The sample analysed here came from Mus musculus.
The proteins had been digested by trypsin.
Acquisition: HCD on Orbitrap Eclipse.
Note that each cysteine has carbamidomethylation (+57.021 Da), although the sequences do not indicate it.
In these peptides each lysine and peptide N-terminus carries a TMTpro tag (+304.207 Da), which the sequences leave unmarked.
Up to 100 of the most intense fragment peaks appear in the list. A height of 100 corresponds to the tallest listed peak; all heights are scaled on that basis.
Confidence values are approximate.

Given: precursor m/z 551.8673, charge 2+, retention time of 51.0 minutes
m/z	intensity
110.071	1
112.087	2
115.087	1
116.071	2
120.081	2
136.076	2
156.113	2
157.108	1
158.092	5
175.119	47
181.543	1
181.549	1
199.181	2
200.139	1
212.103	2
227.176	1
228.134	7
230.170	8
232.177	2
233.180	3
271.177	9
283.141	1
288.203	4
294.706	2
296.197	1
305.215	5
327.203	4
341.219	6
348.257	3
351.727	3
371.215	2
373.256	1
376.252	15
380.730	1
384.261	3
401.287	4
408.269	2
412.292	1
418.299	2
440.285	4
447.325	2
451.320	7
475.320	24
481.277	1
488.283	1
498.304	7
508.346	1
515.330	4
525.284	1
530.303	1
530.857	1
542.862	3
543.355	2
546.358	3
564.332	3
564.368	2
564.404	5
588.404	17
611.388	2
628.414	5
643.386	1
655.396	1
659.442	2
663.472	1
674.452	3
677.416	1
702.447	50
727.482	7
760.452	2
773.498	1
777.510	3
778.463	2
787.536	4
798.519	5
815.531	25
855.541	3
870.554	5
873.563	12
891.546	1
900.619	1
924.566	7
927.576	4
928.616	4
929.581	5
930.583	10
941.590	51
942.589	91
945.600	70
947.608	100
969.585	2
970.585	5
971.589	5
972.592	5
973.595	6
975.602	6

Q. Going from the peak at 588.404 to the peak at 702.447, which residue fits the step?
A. The gap equals 114.043 and corresponds to asparagine (N), which has a residue mass of 114.043.

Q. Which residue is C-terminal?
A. The residue is arginine (R).

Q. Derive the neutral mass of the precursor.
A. 1101.720 Da, from (m/z − 1.00728) × 2.

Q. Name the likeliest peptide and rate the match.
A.
- AVLNLLR | 90%
- AVINLLR | 10%

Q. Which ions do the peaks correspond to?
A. 112.087 (imm. R-NH3), 157.108 (y(1)-H2O), 158.092 (y(1)-NH3), 175.119 (y(1)), 271.177 (y(2)-NH3), 288.203 (y(2)), 305.215 (tag ion), 327.203 (VLN internal), 341.219 (LNL internal), 348.257 (a(1)), 376.252 (b(1)), 384.261 (y(3)-NH3), 401.287 (y(3)), 440.285 (VLNL internal), 447.325 (a(2)), 475.320 (b(2)), 498.304 (y(4)-NH3), 515.330 (y(4)), 542.862 (parent-H2O^2), 543.355 (parent-NH3^2), 588.404 (b(3)), 611.388 (y(5)-NH3), 628.414 (y(5)), 674.452 (a(4)), 702.447 (b(4)), 727.482 (y(6)), 787.536 (a(5)), 815.531 (b(5)), 900.619 (a(6)), 928.616 (b(6))

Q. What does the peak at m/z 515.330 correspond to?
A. The m/z 515.330 peak is y(4), meaning the last 4 residues (NLLR), charge 1+.

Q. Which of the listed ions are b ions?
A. b1, b2, b3, b4, b5 and b6.

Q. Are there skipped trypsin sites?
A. It has none.